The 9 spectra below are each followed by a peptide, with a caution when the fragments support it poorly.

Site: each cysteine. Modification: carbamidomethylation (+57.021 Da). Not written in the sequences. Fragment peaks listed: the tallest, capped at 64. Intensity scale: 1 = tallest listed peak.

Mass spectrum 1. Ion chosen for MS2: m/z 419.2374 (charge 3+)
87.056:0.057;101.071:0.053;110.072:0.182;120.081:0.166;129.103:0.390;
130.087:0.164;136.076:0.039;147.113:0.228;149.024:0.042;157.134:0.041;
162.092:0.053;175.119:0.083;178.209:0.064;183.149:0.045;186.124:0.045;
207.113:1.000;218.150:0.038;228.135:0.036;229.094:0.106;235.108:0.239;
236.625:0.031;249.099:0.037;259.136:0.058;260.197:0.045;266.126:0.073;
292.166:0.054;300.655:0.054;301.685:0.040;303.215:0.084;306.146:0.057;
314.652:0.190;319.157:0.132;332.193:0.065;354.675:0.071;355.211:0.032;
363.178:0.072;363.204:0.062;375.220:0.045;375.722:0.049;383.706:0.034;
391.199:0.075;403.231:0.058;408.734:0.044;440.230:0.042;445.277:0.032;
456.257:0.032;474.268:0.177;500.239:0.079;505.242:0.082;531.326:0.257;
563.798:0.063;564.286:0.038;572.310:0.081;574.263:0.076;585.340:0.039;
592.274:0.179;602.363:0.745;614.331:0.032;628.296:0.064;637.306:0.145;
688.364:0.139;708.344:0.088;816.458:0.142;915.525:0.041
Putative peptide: unknown

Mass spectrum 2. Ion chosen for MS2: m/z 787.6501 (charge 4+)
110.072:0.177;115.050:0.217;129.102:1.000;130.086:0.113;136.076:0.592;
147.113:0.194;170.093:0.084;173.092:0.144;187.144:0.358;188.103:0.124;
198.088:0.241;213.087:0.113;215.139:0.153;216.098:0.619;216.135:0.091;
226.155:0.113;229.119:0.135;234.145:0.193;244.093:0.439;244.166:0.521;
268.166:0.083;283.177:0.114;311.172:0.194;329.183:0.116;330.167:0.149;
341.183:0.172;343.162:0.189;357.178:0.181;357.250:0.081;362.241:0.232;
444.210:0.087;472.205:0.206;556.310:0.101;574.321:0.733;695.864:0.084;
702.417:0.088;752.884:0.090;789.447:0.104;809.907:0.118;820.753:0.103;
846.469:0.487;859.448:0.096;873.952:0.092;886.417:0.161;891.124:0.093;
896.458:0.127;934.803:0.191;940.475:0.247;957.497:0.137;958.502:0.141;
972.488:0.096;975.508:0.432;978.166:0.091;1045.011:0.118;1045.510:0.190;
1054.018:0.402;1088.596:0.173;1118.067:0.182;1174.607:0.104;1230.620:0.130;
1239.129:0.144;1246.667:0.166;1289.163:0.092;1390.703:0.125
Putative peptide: none found

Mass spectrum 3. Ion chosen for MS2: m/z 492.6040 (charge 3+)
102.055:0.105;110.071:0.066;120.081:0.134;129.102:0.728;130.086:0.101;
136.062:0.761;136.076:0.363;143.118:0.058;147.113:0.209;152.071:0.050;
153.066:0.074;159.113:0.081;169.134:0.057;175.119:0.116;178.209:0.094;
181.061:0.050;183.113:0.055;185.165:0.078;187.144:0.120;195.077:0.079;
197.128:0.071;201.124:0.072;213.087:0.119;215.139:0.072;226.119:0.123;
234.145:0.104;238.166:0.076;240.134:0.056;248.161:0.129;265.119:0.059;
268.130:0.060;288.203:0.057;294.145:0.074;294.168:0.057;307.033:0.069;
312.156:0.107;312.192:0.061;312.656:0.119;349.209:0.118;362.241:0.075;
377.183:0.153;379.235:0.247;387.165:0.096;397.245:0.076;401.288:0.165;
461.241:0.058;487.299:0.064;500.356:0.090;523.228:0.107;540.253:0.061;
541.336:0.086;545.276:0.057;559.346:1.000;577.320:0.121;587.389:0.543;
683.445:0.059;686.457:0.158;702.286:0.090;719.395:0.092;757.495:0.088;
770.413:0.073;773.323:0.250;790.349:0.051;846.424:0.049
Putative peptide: unidentified

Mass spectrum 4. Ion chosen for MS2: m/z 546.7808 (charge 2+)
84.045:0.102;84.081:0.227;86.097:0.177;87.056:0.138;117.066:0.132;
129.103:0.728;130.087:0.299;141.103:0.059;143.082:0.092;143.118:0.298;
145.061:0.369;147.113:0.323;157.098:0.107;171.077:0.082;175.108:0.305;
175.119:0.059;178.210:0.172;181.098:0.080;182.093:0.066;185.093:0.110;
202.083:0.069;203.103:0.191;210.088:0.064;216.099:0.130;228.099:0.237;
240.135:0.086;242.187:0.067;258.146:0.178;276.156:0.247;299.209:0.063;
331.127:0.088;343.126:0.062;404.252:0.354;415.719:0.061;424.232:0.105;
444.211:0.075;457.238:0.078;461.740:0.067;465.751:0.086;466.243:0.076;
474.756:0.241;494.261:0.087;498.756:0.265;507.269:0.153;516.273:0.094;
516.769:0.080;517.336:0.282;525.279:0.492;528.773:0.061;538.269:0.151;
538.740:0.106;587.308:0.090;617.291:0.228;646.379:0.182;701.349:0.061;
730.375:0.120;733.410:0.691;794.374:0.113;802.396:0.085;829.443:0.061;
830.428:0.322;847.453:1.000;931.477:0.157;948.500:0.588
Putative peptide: (+42.01)-TTNSEIKEK with an M+1 precursor
Estimated probability: 0.90
Bonds covered: 8 of 8; Residues whose order the peaks leave open: none
Fragment assignments:
147.113  y1
276.156  y2
404.252  y3
517.336  y4
646.379  y5
733.410  y6
847.453  y7
424.232  y7^2
948.500  y8
474.756  y8^2
129.103  y1-H2O
130.087  y1-NH3
258.146  y2-H2O
829.443  y7-H2O
830.428  y7-NH3
415.719  y7-NH3^2
931.477  y8-NH3
465.751  y8-H2O^2
466.243  y8-NH3^2
202.083  internal NS
216.099  internal TN
242.187  internal IK
331.127  internal NSE
444.211  internal NSEI
84.045  E-H2O immonium
84.081  K-NH3 immonium
86.097  L/I immonium
87.056  N immonium

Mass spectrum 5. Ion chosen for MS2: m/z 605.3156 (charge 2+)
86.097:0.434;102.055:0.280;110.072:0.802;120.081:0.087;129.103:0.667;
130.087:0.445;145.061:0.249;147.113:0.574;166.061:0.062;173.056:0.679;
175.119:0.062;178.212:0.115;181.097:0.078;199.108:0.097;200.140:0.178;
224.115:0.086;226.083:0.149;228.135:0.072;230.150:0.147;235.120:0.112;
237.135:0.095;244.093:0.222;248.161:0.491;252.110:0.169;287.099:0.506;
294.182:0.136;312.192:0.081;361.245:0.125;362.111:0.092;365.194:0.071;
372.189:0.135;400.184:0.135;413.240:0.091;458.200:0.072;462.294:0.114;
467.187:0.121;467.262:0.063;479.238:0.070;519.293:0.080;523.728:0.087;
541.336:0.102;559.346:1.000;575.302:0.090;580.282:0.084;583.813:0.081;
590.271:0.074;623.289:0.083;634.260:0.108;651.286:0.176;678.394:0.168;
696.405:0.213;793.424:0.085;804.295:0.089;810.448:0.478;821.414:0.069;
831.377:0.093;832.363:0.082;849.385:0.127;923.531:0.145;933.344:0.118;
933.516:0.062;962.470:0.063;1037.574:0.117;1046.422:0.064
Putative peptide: (+42.01)-EN(+0.98)INHPTITK
Estimated probability: 0.80
Other possibilities: (+42.01)-ENINHPTITK with an M+1 precursor (0.10)
Fragment assignments, taking the likeliest candidate:
147.113  y1
248.161  y2
361.245  y3
462.294  y4
559.346  y5
696.405  y6
810.448  y7
923.531  y8
129.103  y1-H2O
130.087  y1-NH3
230.150  y2-H2O
541.336  y5-H2O
678.394  y6-H2O
793.424  y7-NH3
181.097  internal PT-H2O
199.108  internal PT
200.140  internal IN-CO
224.115  internal NH-CO
228.135  internal IN
235.120  internal HP
252.110  internal NH
294.182  internal PTI-H2O
312.192  internal PTI
365.194  internal INH
413.240  internal PTIT
86.097  L/I immonium
102.055  E immonium
110.072  H immonium

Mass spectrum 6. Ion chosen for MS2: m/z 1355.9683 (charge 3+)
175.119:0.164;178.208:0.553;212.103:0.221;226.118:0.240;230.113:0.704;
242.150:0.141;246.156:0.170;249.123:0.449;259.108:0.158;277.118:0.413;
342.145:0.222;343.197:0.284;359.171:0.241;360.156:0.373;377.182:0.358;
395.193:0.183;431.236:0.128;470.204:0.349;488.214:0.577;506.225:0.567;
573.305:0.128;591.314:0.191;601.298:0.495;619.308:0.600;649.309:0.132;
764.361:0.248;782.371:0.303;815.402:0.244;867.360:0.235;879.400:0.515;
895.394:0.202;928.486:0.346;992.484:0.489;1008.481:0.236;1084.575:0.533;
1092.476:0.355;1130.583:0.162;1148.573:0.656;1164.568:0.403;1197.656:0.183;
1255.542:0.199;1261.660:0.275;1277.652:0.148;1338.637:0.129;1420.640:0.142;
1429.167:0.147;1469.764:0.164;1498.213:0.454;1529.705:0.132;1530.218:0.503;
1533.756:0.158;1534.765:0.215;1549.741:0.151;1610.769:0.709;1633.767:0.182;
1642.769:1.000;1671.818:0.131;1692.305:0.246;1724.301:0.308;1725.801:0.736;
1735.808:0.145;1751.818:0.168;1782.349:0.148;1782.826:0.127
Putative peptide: not identified

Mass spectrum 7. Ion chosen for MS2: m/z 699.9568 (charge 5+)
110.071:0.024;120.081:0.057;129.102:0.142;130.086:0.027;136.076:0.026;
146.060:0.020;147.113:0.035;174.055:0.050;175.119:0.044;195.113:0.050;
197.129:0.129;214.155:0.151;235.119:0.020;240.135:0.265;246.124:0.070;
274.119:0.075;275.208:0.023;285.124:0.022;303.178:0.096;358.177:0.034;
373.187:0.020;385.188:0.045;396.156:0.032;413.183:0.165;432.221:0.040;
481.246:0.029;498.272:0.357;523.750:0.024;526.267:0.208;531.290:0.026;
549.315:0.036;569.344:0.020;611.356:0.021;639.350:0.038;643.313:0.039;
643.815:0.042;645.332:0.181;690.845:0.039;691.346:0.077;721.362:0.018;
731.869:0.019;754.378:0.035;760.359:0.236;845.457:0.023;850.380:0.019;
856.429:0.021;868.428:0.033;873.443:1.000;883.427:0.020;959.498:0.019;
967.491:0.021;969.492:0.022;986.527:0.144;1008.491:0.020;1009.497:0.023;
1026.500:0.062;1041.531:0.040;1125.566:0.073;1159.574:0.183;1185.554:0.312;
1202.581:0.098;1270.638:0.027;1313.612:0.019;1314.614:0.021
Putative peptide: no confident match

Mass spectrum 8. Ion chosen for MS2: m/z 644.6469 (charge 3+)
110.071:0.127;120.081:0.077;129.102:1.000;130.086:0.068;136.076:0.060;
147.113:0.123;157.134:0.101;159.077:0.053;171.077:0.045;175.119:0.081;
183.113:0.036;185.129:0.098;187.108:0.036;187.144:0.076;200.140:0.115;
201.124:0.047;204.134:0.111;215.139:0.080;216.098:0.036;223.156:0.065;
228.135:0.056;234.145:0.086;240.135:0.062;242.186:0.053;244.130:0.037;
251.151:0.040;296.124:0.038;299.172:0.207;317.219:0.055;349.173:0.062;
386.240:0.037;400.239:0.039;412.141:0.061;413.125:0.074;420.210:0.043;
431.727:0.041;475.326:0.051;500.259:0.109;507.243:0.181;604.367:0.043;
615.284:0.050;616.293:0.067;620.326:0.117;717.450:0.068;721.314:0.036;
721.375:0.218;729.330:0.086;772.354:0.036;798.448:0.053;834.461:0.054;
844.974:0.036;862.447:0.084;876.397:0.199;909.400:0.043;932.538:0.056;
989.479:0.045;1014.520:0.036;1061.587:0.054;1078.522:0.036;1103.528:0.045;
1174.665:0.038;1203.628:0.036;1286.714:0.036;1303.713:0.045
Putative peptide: no reliable match

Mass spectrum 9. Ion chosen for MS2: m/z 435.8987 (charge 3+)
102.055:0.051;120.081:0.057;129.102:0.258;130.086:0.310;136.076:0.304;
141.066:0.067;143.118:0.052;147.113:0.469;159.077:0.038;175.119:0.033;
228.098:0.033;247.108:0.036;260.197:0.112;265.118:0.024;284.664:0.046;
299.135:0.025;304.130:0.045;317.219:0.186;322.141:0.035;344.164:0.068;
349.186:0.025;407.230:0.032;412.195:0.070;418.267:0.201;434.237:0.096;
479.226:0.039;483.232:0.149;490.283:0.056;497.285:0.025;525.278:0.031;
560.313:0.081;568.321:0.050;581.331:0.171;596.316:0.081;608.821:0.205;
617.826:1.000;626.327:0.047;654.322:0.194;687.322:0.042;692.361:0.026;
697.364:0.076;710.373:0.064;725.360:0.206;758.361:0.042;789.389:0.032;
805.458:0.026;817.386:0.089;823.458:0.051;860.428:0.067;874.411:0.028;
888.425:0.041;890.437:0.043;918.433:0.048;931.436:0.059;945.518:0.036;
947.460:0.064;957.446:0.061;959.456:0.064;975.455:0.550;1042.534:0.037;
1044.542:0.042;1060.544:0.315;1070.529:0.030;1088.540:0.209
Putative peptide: (+42.01)-NINANKYN(+0.98)AIK
Estimated probability: 0.55
Other possibilities: (+42.01)-NIN(+0.98)ANKYNAIK (0.15); (+42.01)-N(+0.98)INANKYNAIK (0.10); (+42.01)-NINAN(+0.98)KYNAIK (0.10)
Fragment assignments, taking the likeliest candidate:
147.113  y1
260.197  y2
697.364  b6
349.186  b6^2
860.428  b7
975.455  b8
129.102  y1-H2O
130.086  y1-NH3
957.446  b8-H2O
479.226  b8-H2O^2
947.460  a8
136.076  Y immonium

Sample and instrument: Organism(s): Borreliella burgdorferi. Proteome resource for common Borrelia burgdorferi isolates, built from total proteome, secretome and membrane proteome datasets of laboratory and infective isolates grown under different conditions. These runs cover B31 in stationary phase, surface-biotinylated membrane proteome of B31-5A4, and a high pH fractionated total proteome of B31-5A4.